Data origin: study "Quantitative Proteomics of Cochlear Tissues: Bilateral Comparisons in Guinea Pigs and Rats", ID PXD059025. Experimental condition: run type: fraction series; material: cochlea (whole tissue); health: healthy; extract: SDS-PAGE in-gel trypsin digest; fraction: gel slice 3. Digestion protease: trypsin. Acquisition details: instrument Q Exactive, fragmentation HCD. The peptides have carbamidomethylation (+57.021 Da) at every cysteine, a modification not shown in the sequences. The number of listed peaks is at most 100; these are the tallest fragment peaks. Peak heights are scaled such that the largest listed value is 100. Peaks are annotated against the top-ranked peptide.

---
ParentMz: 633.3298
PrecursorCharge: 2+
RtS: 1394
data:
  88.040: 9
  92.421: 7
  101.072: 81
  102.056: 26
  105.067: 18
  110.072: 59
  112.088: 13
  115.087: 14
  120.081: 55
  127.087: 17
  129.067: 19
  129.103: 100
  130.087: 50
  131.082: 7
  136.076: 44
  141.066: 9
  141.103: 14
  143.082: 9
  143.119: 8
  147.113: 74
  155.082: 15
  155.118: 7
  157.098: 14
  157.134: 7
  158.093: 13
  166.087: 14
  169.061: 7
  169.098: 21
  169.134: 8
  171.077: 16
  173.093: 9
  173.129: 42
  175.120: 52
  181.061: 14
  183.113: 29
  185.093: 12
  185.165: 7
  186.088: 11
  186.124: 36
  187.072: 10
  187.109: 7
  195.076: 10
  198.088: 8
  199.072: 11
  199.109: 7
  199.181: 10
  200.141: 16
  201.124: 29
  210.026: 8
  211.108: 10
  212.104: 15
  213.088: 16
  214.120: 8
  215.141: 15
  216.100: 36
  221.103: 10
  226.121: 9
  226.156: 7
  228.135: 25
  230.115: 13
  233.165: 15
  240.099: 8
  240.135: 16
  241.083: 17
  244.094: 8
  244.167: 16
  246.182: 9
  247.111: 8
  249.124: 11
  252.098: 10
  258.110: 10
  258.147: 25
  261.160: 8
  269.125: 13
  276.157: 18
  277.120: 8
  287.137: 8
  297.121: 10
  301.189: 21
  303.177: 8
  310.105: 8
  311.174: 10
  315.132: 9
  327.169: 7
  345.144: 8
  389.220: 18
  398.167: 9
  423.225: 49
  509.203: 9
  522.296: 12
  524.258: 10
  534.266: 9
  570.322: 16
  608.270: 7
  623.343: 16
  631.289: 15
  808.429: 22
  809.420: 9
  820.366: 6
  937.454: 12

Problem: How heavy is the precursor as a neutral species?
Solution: Subtract 1.00728 from the m/z and multiply the result by 2: 1264.645 Da.

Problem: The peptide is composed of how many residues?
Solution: The peptide is 11 residues long.

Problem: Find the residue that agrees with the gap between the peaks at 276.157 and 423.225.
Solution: That is a gap of 147.068, so it matches phenylalanine (F) (residue mass 147.068).

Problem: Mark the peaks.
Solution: y1 (147.113), y2 (276.157), y3 (423.225), y4 (522.296), y5 (623.343), y7 (808.429), b2 (201.124), y1-H2O (129.103), y1-NH3 (130.087), y2-H2O (258.147), y9-H2O++ (524.258), b2-H2O (183.113), b3-H2O (311.174), a2 (173.129), a3 (301.189), int GQT-H2O (269.125), int GQT (287.137), int QEG-H2O (297.121), int QEG (315.132), int SQE (345.144), immonium Q (101.072), immonium E (102.056), immonium F (120.081)

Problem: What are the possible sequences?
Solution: ISQEGQTVFEK, probability 99%

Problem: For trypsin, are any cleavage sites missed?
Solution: None were missed.

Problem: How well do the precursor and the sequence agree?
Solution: Error +11.9 ppm vs. calculated m/z 633.3222.